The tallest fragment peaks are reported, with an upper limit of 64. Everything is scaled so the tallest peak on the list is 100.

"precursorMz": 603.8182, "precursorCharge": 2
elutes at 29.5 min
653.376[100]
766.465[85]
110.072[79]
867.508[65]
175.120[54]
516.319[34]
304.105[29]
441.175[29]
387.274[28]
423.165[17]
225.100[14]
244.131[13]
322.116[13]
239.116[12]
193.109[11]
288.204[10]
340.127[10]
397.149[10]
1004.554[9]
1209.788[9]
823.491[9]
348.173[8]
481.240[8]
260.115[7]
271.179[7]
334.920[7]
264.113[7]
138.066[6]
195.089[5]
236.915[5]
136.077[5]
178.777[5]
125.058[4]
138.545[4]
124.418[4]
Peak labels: 653.38 -> y5, 766.47 -> y6, 110.07 -> immonium H, 867.51 -> y7, 175.12 -> y1, 516.32 -> y4, 441.18 -> b4, 387.27 -> y3, 423.17 -> b4-18, 225.10 -> int. SH, 322.12 -> b3-18, 239.12 -> int. HT, 288.20 -> y2, 340.13 -> b3, 481.24 -> int. TLHE, 271.18 -> y2-17
Peptide: DSHTLHEVLR
Match confidence: firm, 99%
Calculated mass: 1205.6153 Da
Intensity explained: 78%
Cleavages seen: 7 of 9
Species: Homo sapiens

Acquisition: This one is from Homo sapiens. Protein cleavage by trypsin. Fragment ions were generated by HCD.